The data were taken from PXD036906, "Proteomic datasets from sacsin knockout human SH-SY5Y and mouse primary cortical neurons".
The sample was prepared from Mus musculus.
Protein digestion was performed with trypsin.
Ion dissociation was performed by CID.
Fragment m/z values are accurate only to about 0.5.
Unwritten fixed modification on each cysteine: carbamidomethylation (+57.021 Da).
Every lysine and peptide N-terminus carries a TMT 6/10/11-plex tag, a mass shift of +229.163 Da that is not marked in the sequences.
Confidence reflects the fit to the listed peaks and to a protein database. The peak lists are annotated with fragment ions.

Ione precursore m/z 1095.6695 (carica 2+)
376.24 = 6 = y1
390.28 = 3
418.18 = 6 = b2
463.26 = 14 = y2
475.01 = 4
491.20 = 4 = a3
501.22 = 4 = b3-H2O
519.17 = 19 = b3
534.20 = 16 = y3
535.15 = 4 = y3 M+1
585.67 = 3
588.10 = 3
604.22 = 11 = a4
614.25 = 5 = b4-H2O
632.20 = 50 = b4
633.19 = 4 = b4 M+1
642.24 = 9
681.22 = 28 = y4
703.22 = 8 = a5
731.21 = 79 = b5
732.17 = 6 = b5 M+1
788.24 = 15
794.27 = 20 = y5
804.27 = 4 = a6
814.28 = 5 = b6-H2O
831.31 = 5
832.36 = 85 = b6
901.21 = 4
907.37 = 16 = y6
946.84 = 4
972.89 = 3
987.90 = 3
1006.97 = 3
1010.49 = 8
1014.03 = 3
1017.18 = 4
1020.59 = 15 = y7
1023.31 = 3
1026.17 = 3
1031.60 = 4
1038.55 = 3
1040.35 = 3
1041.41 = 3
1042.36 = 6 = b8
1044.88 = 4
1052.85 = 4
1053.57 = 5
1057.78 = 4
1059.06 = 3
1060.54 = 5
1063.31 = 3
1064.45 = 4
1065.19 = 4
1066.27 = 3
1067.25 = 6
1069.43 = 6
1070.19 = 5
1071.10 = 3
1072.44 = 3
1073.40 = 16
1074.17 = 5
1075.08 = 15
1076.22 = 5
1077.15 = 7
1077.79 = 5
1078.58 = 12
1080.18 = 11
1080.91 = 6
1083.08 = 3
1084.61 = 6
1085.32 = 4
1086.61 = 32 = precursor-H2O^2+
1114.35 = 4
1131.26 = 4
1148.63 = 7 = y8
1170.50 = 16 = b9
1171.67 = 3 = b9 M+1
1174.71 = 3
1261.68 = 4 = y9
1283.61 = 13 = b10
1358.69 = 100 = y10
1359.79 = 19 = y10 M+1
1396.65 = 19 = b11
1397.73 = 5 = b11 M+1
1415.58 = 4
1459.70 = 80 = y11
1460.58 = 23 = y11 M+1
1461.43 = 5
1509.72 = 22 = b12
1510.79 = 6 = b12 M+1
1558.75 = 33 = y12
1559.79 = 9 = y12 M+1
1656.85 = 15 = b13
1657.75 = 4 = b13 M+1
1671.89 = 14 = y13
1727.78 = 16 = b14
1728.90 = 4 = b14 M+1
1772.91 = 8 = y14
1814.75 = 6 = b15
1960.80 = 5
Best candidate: GMTLVTPLQLLLFASK
Est. probability: 0.99
Monoisotopic mass: 2189.3263 Da
Explained intensity: 76%
Backbone bonds with an ion: 14 of 15
Organism: Mus musculus
Measured neutral mass: 2189.324 Da
Order not shown by the fragments: G1-M2